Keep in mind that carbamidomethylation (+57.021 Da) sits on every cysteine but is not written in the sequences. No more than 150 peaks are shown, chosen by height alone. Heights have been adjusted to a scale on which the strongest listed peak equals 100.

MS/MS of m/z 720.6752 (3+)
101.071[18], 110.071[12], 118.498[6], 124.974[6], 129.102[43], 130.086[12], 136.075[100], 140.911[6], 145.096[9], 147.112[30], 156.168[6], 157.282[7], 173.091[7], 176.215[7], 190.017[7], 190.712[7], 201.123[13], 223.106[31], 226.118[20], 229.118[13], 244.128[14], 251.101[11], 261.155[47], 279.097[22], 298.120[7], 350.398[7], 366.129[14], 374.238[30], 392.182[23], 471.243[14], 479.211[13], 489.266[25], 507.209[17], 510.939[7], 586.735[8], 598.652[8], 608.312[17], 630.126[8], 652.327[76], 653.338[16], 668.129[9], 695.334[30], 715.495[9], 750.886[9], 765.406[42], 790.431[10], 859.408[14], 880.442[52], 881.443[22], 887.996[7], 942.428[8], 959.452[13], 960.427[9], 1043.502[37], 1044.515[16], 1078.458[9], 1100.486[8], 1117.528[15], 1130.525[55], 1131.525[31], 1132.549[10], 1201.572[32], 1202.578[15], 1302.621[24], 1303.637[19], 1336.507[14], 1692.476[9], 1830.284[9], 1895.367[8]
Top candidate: QWRHSYTASYDIYDLNK
Certainty: almost certain
Alternatives: none
Formula: C98H138N26O30
Theoretical neutral mass: 2159.0072 Da
Bond coverage: 14 of 16
Organism: Homo sapiens
Stretches of unproven order: Q1-R3
Annotated peaks: a1+ = 101.071; Imm-H = 110.071; y1-H2O+ = 129.102; y1-NH3+ = 130.086; Imm-Y = 136.075; TA-CO internal = 145.096; y1+ = 147.112; TA internal = 173.091; DI-CO internal = 201.123; SY-CO internal = 223.106; DI internal = 229.118; y2-NH3+ = 244.128; SY internal = 251.101; y2+ = 261.155; YD internal = 279.097; b2-NH3+ = 298.120; SYD internal = 366.129; y3+ = 374.238; YDI internal = 392.182; b3+ = 471.243; SYDI internal = 479.211; y4+ = 489.266; DIYD internal = 507.209; b4+ = 608.312; y5+ = 652.327; b5+ = 695.334; y6+ = 765.406; y7+ = 880.442; y7+ iso1 = 881.443; b7-NH3+ = 942.428; b7+ = 959.452; y8+ = 1043.502; b9-NH3+ = 1100.486; b9+ = 1117.528; y9+ = 1130.525; y9+ iso1 = 1131.525; y10+ = 1201.572; y10+ iso1 = 1202.578; y11+ = 1302.621

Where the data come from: Source organism: Homo sapiens. enzyme=trypsin. Fragmented using HCD.